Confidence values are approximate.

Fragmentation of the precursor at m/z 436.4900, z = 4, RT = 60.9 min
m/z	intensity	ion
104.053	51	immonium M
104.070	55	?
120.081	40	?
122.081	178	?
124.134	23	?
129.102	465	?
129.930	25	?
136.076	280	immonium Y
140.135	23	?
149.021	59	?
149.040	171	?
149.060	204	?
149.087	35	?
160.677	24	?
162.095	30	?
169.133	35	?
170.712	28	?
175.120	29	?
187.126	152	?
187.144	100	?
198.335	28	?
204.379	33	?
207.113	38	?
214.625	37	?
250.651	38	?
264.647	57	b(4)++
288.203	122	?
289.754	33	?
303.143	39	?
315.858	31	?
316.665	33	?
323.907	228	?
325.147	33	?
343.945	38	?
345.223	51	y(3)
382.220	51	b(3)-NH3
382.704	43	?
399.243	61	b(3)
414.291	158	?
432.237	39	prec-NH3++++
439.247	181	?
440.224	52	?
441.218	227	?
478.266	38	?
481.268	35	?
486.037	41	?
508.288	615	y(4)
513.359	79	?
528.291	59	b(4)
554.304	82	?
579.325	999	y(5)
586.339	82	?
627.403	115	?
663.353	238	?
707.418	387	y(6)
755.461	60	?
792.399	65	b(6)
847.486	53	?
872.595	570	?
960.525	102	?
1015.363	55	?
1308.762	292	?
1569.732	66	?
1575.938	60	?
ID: NRKEYTLMKAYRVA
ID confidence: 99%
Competing matches: none close
Elemental formula: C77H127N23O21S
Matched intensity: 35%
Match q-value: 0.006
Protein: Claudin domain-containing protein 1 (CLDND1, Q9NY35)
Residues the ladder does not order: N1-K3, Y5-T6, L7-M8, R12-A14

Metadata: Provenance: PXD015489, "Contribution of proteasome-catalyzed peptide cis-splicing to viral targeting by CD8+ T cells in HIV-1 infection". Species of origin: Homo sapiens. Sample conditions: strain: CD4.221 HLA-C*03:03 transfectant; material: B cell line cells; treatment: HIV-1 NL4-3 infection; extract: HLA class I-bound peptides (W6/32 immunoprecipitation). The workflow contained no protease digestion step. Mass spectrometer: Orbitrap Fusion Lumos.